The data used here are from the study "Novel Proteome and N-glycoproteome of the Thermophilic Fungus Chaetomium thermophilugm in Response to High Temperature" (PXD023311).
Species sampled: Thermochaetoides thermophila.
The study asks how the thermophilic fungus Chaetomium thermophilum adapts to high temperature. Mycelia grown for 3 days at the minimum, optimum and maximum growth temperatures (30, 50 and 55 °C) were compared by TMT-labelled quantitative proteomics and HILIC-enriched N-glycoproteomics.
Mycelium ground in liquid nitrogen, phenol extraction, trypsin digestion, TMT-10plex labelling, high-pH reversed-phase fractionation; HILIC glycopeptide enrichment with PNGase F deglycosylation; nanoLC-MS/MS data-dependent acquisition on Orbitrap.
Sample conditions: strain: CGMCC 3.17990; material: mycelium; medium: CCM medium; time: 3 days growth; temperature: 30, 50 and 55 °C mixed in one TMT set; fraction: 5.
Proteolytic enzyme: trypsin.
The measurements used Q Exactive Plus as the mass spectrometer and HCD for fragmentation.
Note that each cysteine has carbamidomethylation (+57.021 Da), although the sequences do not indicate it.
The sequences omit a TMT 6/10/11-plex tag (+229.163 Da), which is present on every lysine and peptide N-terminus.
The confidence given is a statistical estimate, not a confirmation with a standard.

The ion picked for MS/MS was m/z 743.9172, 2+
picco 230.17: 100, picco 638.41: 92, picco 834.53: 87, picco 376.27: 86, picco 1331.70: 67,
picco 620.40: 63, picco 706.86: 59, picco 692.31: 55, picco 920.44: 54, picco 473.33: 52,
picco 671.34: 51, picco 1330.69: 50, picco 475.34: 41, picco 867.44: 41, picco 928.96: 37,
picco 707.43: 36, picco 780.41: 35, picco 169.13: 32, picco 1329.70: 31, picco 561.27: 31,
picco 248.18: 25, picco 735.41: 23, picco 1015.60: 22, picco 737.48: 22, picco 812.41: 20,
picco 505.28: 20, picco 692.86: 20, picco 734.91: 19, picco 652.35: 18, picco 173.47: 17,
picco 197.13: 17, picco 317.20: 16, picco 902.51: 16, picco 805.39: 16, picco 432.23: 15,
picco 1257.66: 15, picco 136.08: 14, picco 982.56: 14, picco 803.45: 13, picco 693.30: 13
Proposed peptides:
  SSTFQSPFK [0.99]
PTMs: only the fixed ones
Theoretical neutral mass: 1485.8233 Da
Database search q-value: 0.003
Protein: Cytochrome b-c1 complex subunit Rieske, mitochondrial (CTHT_0036520, G0S7E0)
Cleavage: one end was not made by the enzyme
Assigned peaks: {"tag ion": 230.17, "b1+": 317.20, "y1+": 376.27, "b3+": 505.28, "y3+": 620.40, "b4+": 652.35, "y4+": 707.43, "precursor-H2O++": 734.91, "precursor-NH3++": 735.41, "b5+": 780.41, "b6+": 867.44, "y6+": 982.56}